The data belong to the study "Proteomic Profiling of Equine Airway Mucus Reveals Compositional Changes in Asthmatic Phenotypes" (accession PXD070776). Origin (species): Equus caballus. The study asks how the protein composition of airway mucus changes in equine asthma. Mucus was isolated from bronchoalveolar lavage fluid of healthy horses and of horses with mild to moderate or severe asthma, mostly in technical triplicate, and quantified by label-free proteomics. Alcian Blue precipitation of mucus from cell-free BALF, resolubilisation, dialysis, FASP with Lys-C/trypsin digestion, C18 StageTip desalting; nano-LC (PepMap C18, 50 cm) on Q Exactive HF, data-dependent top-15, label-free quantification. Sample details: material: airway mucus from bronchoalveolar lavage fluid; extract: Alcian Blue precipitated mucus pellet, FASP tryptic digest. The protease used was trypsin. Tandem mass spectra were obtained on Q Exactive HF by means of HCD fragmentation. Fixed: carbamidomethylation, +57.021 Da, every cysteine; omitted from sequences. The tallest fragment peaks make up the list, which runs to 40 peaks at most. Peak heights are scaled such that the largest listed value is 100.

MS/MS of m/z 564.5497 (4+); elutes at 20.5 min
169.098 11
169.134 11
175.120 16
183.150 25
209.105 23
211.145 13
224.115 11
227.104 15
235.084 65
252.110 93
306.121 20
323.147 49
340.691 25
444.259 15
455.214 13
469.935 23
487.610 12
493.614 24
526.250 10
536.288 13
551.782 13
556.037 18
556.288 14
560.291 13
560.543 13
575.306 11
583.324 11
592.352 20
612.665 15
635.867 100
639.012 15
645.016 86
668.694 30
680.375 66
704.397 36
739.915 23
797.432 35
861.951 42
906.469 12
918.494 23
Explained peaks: 175.120: y1 | 444.259: y4 | 592.352: y10²⁺ | 635.867: y11²⁺ | 704.397: y12²⁺ | 469.935: y12³⁺ | 739.915: y13²⁺ | 493.614: y13³⁺ | 797.432: y14²⁺ | 861.951: y15²⁺ | 918.494: y16²⁺ | 612.665: y16³⁺ | 645.016: y17³⁺ | 668.694: y18³⁺ | 252.110: b2 | 323.147: b3 | 906.469: b16²⁺ | 235.084: b2-NH3 | 306.121: b3-NH3 | 224.115: a2 | 560.291: p-NH3⁴⁺ | 169.098: internal AP | 183.150: internal PL-CO | 209.105: internal HA | 211.145: internal PL | 455.214: internal PLED | 526.250: internal PLEDA | 560.543: p-NH3⁴⁺ isotope
Best candidate: NHAPLEDAHSQTLQLRPATR
Probability correct: 0.99
Mass error: +5.8 ppm | Matched intensity: 79% | Backbone bonds with an ion: 11 of 19 | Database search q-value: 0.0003 | Source protein: Sialoadhesin (SIGLEC1, F7CN95) | Location: 363-382 | Species: Equus caballus | Measured neutral mass: 2254.170 Da